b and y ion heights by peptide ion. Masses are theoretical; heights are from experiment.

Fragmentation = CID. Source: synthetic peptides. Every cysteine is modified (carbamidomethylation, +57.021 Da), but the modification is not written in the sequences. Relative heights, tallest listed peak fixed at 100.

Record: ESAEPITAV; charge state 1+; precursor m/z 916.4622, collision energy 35
```text
417.1616 = 2 (b4)
500.3079 = 40 (y5)
627.2985 = 21 (b6)
629.3505 = 5 (y6)
700.3876 = 8 (y7)
728.3461 = 25 (b7)
799.3832 = 100 (b8)
```

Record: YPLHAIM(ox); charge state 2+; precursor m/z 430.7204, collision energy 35
```text
166.0532 = 55 (y1)
244.1203 = 1 (y4++)
261.1234 = 54 (b2)
279.1373 = 17 (y2)
300.6623 = 3 (y5++)
348.1974 = 8 (b6++)
349.1887 = 77 (y6++)
350.1744 = 11 (y3)
374.2074 = 7 (b3)
487.2333 = 9 (y4)
511.2664 = 12 (b4)
582.3035 = 16 (b5)
600.3174 = 83 (y5)
695.3875 = 100 (b6)
697.3702 = 44 (y6)
```

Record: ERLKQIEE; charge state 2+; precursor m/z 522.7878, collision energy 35
```text
277.1030 = 10 (y2)
286.1510 = 13 (b2)
328.1979 = 4 (b5++)
384.7400 = 19 (b6++)
390.1871 = 25 (y3)
399.2350 = 12 (b3)
449.2613 = 73 (b7++)
458.2665 = 100 (y7++)
527.3300 = 15 (b4)
646.3406 = 6 (y5)
655.3886 = 35 (b5)
759.4247 = 10 (y6)
768.4727 = 69 (b6)
897.5153 = 17 (b7)
915.5258 = 8 (y7)
```

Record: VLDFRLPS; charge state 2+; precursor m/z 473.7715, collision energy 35
```text
203.1026 = 9 (y2)
213.1598 = 28 (b2)
316.1867 = 2 (y3)
328.1867 = 9 (b3)
367.6952 = 2 (y6++)
421.2502 = 8 (b7++)
424.2372 = 7 (y7++)
619.3562 = 14 (y5)
631.3562 = 3 (b5)
734.3832 = 100 (y6)
744.4403 = 14 (b6)
847.4672 = 4 (y7)
```

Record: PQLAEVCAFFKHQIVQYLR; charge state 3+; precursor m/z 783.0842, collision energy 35
```text
226.1186 = 3 (b2)
339.2027 = 6 (b3)
339.7003 = 1 (y5++)
410.2398 = 3 (b4)
451.2664 = 3 (y3)
528.8011 = 12 (y8++)
539.2824 = 3 (b5)
579.3250 = 3 (y4)
592.8486 = 2 (y9++)
638.3508 = 5 (b6)
646.3288 = 1 (b11++)
666.3828 = 5 (y10++)
678.3933 = 6 (y5)
714.8583 = 2 (b12++)
739.9170 = 4 (y11++)
775.4355 = 3 (y12++)
791.4774 = 7 (y6)
835.4296 = 5 (b14++)
855.4509 = 20 (y13++)
869.4186 = 2 (b8)
904.9850 = 17 (y14++)
919.5359 = 9 (y7)
948.9931 = 2 (b16++)
969.5063 = 19 (y15++)
1005.0249 = 55 (y16++)
1016.4870 = 4 (b9)
1030.5248 = 3 (b17++)
1056.5948 = 12 (y8)
1061.5669 = 100 (y17++)
1087.0668 = 4 (b18++)
1125.5962 = 8 (y18++)
1163.5554 = 3 (b10)
1184.6898 = 2 (y9)
1291.6504 = 3 (b11)
1331.7583 = 1 (y10)
```

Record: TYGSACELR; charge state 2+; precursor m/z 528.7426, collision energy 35
```text
175.1190 = 4 (y1)
265.1183 = 19 (b2)
288.2030 = 6 (y2)
289.1418 = 1 (y4++)
322.1397 = 3 (b3)
396.6871 = 2 (y7++)
409.1718 = 4 (b4)
417.2456 = 5 (y3)
478.2187 = 7 (y8++)
480.2089 = 5 (b5)
577.2762 = 10 (y4)
640.2396 = 3 (b6)
648.3134 = 26 (y5)
735.3454 = 8 (y6)
769.2821 = 2 (b7)
792.3669 = 100 (y7)
882.3662 = 3 (b8)
```

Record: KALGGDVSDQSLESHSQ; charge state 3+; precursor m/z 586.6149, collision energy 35
```text
185.6261 = 1 (b4++)
234.1084 = 11 (y2)
294.1246 = 4 (y5++)
313.2234 = 7 (b3)
321.1845 = 1 (b7++)
350.6667 = 17 (y6++)
364.7005 = 3 (b8++)
370.2449 = 3 (b4)
371.1674 = 27 (y3)
394.1827 = 15 (y7++)
422.2140 = 14 (b9++)
427.2664 = 4 (b5)
458.1994 = 89 (y4)
486.2433 = 44 (b10++)
515.7255 = 24 (y9++)
529.7593 = 51 (b11++)
542.2933 = 14 (b6)
559.2415 = 25 (y10++)
587.2420 = 1 (y5)
608.7756 = 3 (y11++)
641.3617 = 42 (b7)
650.8226 = 63 (b13++)
666.2891 = 4 (y12++)
694.7999 = 25 (y13++)
700.3260 = 76 (y6)
723.3106 = 8 (y14++)
728.3937 = 20 (b8)
762.8681 = 65 (b15++)
779.8526 = 4 (y15++)
787.3581 = 54 (y7)
806.3841 = 100 (b16++)
815.3712 = 20 (y16++)
843.4207 = 25 (b9)
915.4166 = 6 (y8)
971.4792 = 15 (b10)
1030.4436 = 1 (y9)
1058.5112 = 11 (b11)
```

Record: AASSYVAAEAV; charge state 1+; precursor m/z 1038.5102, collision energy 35
```text
460.2402 = 1 (y5)
559.3086 = 2 (y6)
579.2773 = 6 (b6)
650.3144 = 12 (b7)
721.3515 = 16 (b8)
722.3719 = 3 (y7)
809.4039 = 5 (y8)
850.3941 = 67 (b9)
921.4312 = 100 (b10)
```

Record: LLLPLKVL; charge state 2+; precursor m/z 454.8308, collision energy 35
```text
132.1019 = 2 (y1)
227.1754 = 63 (b2)
231.1703 = 3 (y2)
285.2047 = 2 (y5++)
340.2595 = 63 (b3)
341.7467 = 35 (y6++)
359.2653 = 9 (y3)
389.2835 = 13 (b7++)
398.2888 = 18 (y7++)
437.3122 = 34 (b4)
550.3963 = 2 (b5)
569.4021 = 100 (y5)
678.4913 = 3 (b6)
682.4861 = 73 (y6)
777.5597 = 18 (b7)
795.5703 = 2 (y7)
```

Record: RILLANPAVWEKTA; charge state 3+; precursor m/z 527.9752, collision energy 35
```text
191.1026 = 5 (y2)
248.6839 = 1 (b4++)
270.1924 = 3 (b2)
284.2025 = 4 (b5++)
317.6634 = 12 (y5++)
319.1976 = 5 (y3)
341.2239 = 6 (b6++)
367.1976 = 24 (y6++)
383.2765 = 3 (b3)
389.7503 = 28 (b7++)
402.7162 = 6 (y7++)
425.2689 = 76 (b8++)
448.2402 = 26 (y4)
451.2425 = 24 (y8++)
474.8031 = 100 (b9++)
496.3606 = 14 (b4)
508.2640 = 22 (y9++)
543.7825 = 7 (y10++)
567.3977 = 15 (b5)
600.3246 = 3 (y11++)
632.3641 = 17 (b11++)
634.3195 = 90 (y5)
656.8666 = 22 (y12++)
681.4406 = 27 (b6)
696.4115 = 52 (b12++)
713.4086 = 9 (y13++)
733.3879 = 54 (y6)
746.9354 = 81 (b13++)
778.4934 = 1 (b7)
804.4250 = 2 (y7)
849.5305 = 19 (b8)
901.4778 = 3 (y8)
948.5989 = 10 (b9)
```